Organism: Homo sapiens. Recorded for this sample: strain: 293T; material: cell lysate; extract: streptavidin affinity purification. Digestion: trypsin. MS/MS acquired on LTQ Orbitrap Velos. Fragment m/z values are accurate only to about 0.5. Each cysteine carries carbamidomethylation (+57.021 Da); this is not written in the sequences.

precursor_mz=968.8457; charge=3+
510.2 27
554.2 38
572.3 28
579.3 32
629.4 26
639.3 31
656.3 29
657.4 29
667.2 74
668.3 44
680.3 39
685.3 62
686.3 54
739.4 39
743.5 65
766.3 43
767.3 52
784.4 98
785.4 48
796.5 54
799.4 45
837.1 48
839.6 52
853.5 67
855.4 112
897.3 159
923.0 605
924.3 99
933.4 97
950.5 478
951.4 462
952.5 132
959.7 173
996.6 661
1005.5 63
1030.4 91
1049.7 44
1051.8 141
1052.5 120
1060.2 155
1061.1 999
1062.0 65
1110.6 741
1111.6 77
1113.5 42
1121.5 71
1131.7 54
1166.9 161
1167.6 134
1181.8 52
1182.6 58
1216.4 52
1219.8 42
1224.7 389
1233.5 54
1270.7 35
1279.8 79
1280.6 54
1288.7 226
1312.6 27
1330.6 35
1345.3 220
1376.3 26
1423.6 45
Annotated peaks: 510.2 y4, 680.3 y6 +GI, 1121.5 y10, 743.5 y13^2+ +NLH, 923.0 y16^2+ +PYV, 996.6 y17^2+ +F, 1061.1 y18^2+ +E, 1110.6 y19^2+ +V, 1166.9 y20^2+ +L, 1224.7 y21^2+ +D, 1288.7 y22^2+ +Q, 1345.3 y23^2+ +L, 897.3 y23^3+, 572.3 b5, 685.3 b6 +L, 784.4 b7 +V, 554.2 b5-18, 766.3 b7-18, 1052.5 y18-17^2+ or y18-18^2+, 785.4 b7 isotope
Sequence: SQLQDLVEFPYVNLHNEVVGIIESR(+6)
Match confidence: 99%
Calculated monoisotopic mass: 2903.5125 Da
Precursor mass error: +1.0 ppm
Protein: Nuclear pore complex protein Nup160 (NUP160, Q12769)
Species: Homo sapiens
Precursor neutral mass: 2903.515 Da
Residues whose order the peaks leave open: S1-Q2, P10-V12, N13-H15, N16-V19, G20-I21, I22-R25